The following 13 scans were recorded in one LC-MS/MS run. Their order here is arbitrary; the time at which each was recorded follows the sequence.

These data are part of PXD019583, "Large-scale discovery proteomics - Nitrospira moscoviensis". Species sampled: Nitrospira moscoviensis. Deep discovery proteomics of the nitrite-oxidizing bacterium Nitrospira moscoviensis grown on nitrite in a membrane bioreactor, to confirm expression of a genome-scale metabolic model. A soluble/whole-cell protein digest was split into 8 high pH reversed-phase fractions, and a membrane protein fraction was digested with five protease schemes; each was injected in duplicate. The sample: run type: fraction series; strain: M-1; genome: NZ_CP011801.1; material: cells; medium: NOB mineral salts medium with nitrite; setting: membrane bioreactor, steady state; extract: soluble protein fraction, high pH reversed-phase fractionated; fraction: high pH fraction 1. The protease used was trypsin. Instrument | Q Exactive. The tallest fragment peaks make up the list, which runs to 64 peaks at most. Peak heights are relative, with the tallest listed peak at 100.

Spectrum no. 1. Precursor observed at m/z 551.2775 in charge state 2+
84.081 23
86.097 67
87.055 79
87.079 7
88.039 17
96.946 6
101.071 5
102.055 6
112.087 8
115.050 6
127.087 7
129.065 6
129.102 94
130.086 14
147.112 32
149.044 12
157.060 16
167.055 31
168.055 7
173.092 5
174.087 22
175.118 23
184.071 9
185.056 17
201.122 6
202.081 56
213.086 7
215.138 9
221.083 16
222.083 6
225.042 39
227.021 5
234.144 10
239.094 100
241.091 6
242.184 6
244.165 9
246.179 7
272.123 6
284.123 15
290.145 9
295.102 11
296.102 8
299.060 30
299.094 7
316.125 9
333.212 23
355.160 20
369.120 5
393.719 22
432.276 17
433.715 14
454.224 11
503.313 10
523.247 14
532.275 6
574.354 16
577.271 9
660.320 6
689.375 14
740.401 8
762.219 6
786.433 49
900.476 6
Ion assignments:
y1 147.112
y2 246.179
y3 333.212
y4 432.276
y5 503.313
y6 574.354
y7 689.375
y8 786.433
y8(2+) 393.719
y9 900.476
b2 202.081
b3 316.125
y1-H2O 129.102
y1-NH3 130.086
b2-H2O 184.071
b2-NH3 185.056
b3-NH3 299.094
a1 87.055
a2 174.087
int PDA 284.123
int PDAA 355.160
int PDAAV 454.224
imm. K-NH3 84.081
imm. D 88.039
Top hit: NSNPDAAVSVK (confidence 0.99)
Retention time: 16.2 min

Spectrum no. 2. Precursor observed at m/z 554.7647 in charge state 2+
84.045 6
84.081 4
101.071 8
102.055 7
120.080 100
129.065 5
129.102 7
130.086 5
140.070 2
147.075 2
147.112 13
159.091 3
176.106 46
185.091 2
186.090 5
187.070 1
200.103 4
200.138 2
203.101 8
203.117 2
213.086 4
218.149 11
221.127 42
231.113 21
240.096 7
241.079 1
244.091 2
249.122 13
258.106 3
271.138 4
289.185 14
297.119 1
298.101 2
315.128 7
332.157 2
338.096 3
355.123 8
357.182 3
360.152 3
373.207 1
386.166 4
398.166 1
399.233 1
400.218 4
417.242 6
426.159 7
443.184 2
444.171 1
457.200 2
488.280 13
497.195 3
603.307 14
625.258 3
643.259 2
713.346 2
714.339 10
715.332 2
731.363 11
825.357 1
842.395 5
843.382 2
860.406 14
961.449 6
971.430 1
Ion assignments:
y1 147.112
y2 218.149
y3 289.185
y4 417.242
y5 488.280
y6 603.307
y7 731.363
y8 860.406
y9 961.449
b2 249.122
y1-H2O 129.102
y1-NH3 130.086
y2-H2O 200.138
y4-H2O 399.233
y4-NH3 400.218
y7-NH3 714.339
y7-H2O(2+) 357.182
y8-H2O 842.395
y8-NH3 843.382
b2-H2O 231.113
b3-H2O 360.152
a2 221.127
int DA 187.070
int AQ 200.103
int EQ-H2O 240.096
int QD 244.091
int EQ 258.106
int AQA 271.138
int QDA 315.128
int DAQA 386.166
int QDAQ 443.184
int EQDA 444.171
imm. E-H2O 84.045
imm. K-NH3 84.081
imm. Q 101.071
imm. E 102.055
imm. F 120.080
Top hit: FTEQDAQAAK (confidence 0.99)
Retention time: 17.7 min

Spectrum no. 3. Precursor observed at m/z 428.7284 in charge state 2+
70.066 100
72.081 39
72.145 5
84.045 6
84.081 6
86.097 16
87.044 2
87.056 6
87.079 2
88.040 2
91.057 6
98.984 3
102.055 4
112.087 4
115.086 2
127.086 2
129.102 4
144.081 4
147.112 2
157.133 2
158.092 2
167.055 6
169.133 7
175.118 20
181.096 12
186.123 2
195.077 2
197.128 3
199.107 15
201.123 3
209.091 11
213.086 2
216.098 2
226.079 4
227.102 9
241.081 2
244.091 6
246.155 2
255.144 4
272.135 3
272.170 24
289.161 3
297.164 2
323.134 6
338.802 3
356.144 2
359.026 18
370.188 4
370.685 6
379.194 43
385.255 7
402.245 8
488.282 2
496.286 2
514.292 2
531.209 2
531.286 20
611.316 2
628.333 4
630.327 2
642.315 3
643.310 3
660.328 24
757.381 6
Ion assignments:
y1 175.118
y2 289.161
y3 402.245
y4 531.286
y5 660.328
y6 757.381
y6(2+) 379.194
b2 197.128
y1-NH3 158.092
y2-NH3 272.135
y5-H2O 642.315
y6-H2O(2+) 370.188
y6-NH3(2+) 370.685
a2 169.133
int PE-CO 199.107
int PE-H2O 209.091
int PE 227.102
int PEE 356.144
imm. P 70.066
imm. V 72.081
imm. E-H2O 84.045
imm. L/I 86.097
imm. N 87.056
imm. E 102.055
imm. R-NH3 112.087
Top hit: VPEELNR (confidence 0.99)
Retention time: 16.8 min

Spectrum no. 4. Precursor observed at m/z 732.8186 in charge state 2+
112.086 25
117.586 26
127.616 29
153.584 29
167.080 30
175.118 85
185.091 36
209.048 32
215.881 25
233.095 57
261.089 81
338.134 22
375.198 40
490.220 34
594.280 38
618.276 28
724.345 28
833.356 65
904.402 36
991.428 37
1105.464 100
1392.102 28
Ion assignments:
y1 175.118
y3 375.198
y4 490.220
y5 618.276
y7 833.356
y8 904.402
y9 991.428
y10 1105.464
b2 261.089
a2 233.095
imm. R-NH3 112.086
Top hit: EMVNSASQQDAER (confidence 0.99)
Retention time: 18.7 min

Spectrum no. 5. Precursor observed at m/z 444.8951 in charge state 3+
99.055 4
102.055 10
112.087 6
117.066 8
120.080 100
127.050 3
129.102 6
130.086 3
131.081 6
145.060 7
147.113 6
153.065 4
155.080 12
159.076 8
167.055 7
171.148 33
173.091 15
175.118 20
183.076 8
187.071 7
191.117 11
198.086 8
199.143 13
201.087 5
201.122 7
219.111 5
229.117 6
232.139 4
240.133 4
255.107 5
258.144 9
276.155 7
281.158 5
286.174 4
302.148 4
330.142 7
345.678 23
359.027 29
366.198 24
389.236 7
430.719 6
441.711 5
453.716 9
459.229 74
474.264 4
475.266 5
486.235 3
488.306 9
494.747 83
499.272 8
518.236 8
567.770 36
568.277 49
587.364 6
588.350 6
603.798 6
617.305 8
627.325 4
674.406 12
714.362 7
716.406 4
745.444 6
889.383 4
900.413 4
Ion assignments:
y1 175.118
y4(2+) 281.158
y5(2+) 345.678
y7(2+) 453.716
y8(2+) 518.236
y9(2+) 567.770
y10(2+) 617.305
b2 199.143
a2 171.148
imm. E 102.055
imm. R-NH3 112.087
Top hit: VVVETDERTER (confidence 0.99)
Retention time: 15.3 min

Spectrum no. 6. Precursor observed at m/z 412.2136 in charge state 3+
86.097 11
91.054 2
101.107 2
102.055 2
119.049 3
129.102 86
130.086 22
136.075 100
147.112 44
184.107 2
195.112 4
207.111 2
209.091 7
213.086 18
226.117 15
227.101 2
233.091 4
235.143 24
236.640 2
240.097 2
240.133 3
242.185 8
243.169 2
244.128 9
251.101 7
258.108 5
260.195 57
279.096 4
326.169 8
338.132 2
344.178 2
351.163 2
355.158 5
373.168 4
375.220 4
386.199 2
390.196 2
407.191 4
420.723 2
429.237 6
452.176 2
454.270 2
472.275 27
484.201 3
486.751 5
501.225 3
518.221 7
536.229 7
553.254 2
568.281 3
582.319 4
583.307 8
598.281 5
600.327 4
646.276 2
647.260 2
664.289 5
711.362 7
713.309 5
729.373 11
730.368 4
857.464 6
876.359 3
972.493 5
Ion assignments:
y1 147.112
y2 260.195
y3 375.220
y4 472.275
y4(2+) 236.640
y5 600.327
y6 729.373
y7 857.464
y7(2+) 429.237
y8 972.493
y8(2+) 486.751
y9(2+) 568.281
y1-H2O 129.102
y1-NH3 130.086
y2-H2O 242.185
y2-NH3 243.169
y5-H2O 582.319
y5-NH3 583.307
y6-H2O 711.362
y7-NH3(2+) 420.723
a2 235.143
int PD 213.086
int QP 226.117
int EQ-H2O 240.097
int DK 244.128
int YD-CO 251.101
int EQ 258.108
int YD 279.096
int PDL 326.169
int EQP 355.158
int DKE 373.168
int KEQ 386.199
int YDK 407.191
int DKEQ 501.225
int YDKE 536.229
imm. L/I 86.097
imm. K 101.107
imm. E 102.055
imm. Y 136.075
Top hit: VYDKEQPDLK (confidence 0.99)
Retention time: 17.9 min

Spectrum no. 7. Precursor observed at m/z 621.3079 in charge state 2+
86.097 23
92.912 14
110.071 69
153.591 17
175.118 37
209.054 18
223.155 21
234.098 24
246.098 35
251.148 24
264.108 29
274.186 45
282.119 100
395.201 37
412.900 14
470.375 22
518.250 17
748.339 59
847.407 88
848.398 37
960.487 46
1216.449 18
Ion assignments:
y1 175.118
y2 274.186
y4 518.250
y6 748.339
y7 847.407
y8 960.487
b3 282.119
b4 395.201
b3-H2O 264.108
int HL-CO 223.155
int HL 251.148
imm. L/I 86.097
imm. H 110.071
Top hit: GSHLVTEDEVR (confidence 0.99)
Retention time: 20.1 min

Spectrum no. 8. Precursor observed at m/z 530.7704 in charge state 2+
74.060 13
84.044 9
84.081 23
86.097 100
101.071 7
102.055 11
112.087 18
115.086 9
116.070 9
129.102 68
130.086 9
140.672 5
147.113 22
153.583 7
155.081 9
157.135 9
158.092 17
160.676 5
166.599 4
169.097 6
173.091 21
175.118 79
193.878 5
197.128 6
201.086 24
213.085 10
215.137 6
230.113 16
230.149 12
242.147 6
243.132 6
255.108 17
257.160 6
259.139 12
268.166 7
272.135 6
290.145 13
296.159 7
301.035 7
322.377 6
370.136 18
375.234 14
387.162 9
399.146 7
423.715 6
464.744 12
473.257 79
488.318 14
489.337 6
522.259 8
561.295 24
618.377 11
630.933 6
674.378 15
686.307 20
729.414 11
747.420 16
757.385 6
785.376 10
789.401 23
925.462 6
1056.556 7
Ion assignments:
y1 175.118
y3 375.234
y5 561.295
y6 674.378
y7 789.401
y8(2+) 473.257
b2 272.135
b3 387.162
b6 686.307
b7 785.376
y1-NH3 158.092
y2-NH3 259.139
y8-NH3(2+) 464.744
b2-NH3 255.108
b3-NH3 370.136
a7 757.385
parent-NH3(2+) 522.259
imm. T 74.060
imm. E-H2O 84.044
imm. L/I 86.097
imm. E 102.055
imm. R-NH3 112.087
Top hit: DRDIGEVTR (confidence 0.99)
Retention time: 15.6 min

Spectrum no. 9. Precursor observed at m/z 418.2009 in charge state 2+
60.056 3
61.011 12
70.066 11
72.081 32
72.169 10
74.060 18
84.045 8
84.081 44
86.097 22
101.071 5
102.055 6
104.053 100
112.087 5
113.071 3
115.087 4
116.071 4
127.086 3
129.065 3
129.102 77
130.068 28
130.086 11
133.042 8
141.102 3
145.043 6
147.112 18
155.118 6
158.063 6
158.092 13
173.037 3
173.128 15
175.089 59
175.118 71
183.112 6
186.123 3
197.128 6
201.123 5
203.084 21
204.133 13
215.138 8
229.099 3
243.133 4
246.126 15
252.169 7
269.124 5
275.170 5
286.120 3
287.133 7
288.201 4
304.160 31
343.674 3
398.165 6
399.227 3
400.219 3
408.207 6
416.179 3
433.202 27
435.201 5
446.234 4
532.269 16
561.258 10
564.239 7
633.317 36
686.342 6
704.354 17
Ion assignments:
y1 175.118
y2 304.160
y3 433.202
y4 532.269
y5 633.317
y6 704.354
b2 203.084
y1-NH3 158.092
y2-NH3 287.133
y3-NH3 416.179
y6-H2O 686.342
y6-H2O(2+) 343.674
b3-H2O 286.120
a2 175.089
int TV-CO 173.128
int TV-H2O 183.112
int TV 201.123
imm. V 72.081
imm. T 74.060
imm. E-H2O 84.045
imm. E 102.055
imm. M 104.053
imm. R-NH3 112.087
Top hit: MATVEER (confidence 0.99)
Retention time: 9.9 min

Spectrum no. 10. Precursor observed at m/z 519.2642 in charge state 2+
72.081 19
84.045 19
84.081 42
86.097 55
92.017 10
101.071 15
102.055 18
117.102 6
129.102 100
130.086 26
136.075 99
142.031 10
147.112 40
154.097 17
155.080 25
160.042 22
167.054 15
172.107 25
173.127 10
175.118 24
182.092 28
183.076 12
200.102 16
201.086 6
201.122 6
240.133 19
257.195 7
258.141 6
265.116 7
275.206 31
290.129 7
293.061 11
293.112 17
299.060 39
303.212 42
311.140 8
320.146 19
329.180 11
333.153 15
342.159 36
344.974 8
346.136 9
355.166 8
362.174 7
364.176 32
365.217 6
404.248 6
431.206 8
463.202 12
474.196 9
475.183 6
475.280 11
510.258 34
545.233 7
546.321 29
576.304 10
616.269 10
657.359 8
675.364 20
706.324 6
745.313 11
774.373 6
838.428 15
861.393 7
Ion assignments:
y1 147.112
y2 275.206
y3 404.248
y4 475.280
y5 546.321
y6 675.364
y7 838.428
b2 200.102
y1-H2O 129.102
y1-NH3 130.086
y2-H2O 257.195
y6-H2O 657.359
y6-H2O(2+) 329.180
b2-H2O 182.092
b2-NH3 183.076
b3-NH3 346.136
b4-H2O 474.196
b4-NH3 475.183
b5-H2O 545.233
b6-H2O 616.269
b7-H2O 745.313
a1 101.071
a2 172.107
parent-H2O(2+) 510.258
imm. E-H2O 84.045
imm. K-NH3 84.081
imm. E 102.055
imm. Y 136.075
Top hit: QAYEAAEKK (confidence 0.99)
Retention time: 3.6 min

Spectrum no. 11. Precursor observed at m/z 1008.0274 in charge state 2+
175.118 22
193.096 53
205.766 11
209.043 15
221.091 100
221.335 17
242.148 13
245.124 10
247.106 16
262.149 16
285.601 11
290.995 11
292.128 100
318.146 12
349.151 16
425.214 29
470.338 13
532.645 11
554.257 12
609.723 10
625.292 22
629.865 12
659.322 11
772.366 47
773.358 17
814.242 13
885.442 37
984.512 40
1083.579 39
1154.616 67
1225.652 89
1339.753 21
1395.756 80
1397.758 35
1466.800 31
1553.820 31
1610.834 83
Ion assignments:
y1 175.118
y2 262.149
y3 425.214
y4 554.257
y5 625.292
y6 772.366
y7 885.442
y8 984.512
y9 1083.579
y10 1154.616
y11 1225.652
y13 1395.756
y14 1466.800
y15 1553.820
y16 1610.834
b2 221.091
b3 292.128
y2-NH3 245.124
a2 193.096
int AIG 242.148
Top hit: GYAIGSAGLAAVVLFAEYSR (confidence 0.99)
Retention time: 103.8 min

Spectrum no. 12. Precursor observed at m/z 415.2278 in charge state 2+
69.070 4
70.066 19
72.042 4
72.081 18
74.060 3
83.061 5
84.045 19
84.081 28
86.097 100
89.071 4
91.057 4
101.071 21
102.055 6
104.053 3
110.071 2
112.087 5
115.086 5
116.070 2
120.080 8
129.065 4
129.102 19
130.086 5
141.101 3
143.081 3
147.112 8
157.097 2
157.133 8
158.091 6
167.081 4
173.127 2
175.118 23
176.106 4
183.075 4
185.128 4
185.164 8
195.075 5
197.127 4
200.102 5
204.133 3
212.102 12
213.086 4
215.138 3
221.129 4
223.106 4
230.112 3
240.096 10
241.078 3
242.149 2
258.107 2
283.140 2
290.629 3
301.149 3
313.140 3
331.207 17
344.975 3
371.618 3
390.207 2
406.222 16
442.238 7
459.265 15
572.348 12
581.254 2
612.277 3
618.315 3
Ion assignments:
y1 175.118
y3 331.207
y4 459.265
y5 572.348
b2 258.107
y1-NH3 158.091
y4-NH3 442.238
b2-H2O 240.096
b2-NH3 241.078
a1 101.071
a2 230.112
parent-H2O(2+) 406.222
int GV-CO 129.102
int GV 157.097
int IQ 242.149
imm. V 72.081
imm. E-H2O 84.045
imm. L/I 86.097
imm. E 102.055
imm. R-NH3 112.087
Top hit: QEIQGVR (confidence 0.95)
Retention time: 11.0 min

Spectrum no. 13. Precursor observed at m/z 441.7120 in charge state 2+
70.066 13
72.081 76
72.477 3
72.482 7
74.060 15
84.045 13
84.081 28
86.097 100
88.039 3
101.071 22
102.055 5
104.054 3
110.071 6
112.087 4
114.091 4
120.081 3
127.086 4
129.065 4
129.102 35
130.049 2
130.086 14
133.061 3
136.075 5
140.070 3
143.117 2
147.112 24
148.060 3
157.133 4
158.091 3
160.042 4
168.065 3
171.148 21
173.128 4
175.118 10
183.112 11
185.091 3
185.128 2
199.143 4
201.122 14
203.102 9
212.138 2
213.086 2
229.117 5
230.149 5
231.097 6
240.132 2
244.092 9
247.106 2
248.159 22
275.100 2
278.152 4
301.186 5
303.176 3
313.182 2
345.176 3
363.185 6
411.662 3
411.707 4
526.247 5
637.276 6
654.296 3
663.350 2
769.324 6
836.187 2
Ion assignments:
y1 147.112
y2 248.159
y3 363.185
y4 526.247
y5 654.296
y6 769.324
b2 229.117
y1-H2O 129.102
y1-NH3 130.086
y2-H2O 230.149
y3-H2O 345.176
y5-NH3 637.276
a2 201.122
imm. T 74.060
imm. Q-NH3 84.045
imm. K-NH3 84.081
imm. L/I 86.097
imm. D 88.039
imm. Q 101.071
imm. Y 136.075
Top hit: LDQYDTK (confidence 0.99)
Retention time: 10.0 min